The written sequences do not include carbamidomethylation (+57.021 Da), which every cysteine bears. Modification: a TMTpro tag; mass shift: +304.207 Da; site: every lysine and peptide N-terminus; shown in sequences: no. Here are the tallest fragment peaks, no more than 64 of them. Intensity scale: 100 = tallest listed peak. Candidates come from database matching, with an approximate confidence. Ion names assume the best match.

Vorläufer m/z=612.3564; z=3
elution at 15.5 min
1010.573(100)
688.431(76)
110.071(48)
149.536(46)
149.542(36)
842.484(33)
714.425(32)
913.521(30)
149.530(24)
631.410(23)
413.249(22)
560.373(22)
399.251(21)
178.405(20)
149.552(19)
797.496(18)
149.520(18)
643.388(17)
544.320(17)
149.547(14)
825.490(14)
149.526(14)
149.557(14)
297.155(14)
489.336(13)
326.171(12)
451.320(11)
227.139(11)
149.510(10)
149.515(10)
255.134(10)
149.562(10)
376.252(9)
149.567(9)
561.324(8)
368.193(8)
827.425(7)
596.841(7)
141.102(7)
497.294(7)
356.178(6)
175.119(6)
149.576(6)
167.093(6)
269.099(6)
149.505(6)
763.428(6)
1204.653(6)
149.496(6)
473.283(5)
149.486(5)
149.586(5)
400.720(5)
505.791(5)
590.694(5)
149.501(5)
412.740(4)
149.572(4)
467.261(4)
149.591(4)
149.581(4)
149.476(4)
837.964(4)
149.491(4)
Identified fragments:
175.119,y1
473.283,y4
544.320,y5
643.388,y6
714.425,y7
842.484,y8
913.521,y9
1010.573,y10
505.791,y10^2
1204.653,y12
376.252,b1
489.336,b2
560.373,b3
631.410,b4
688.431,b5
825.490,b6
413.249,b6^2
497.294,b8^2
561.324,b9^2
596.841,b10^2
797.496,a6
297.155,int(PAQ)
368.193,int(PAQA)
467.261,int(PAQAV)
110.071,imm H
Proposed sequence: ALAAGHPAQAVAINAR [high]
Chemical formula: C74[13C]7H136N24[15N]2O22
Theoretical neutral mass: 1834.0498 Da
Share of listed intensity explained: 57%
Bond coverage: 13 of 15
Source protein: Spectrin beta chain, non-erythrocytic 2 (SPTBN2, O15020)
Order not shown by the fragments: I13-A15

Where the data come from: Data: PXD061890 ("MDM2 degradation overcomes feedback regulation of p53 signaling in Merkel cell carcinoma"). The sample is from Homo sapiens. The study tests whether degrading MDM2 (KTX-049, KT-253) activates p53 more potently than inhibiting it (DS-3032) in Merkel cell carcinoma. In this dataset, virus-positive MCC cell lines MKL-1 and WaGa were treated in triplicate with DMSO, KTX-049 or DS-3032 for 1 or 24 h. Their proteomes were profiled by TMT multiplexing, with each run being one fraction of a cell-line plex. Digestion: trypsin. Recorded with HCD fragmentation (instrument: Orbitrap Fusion Lumos).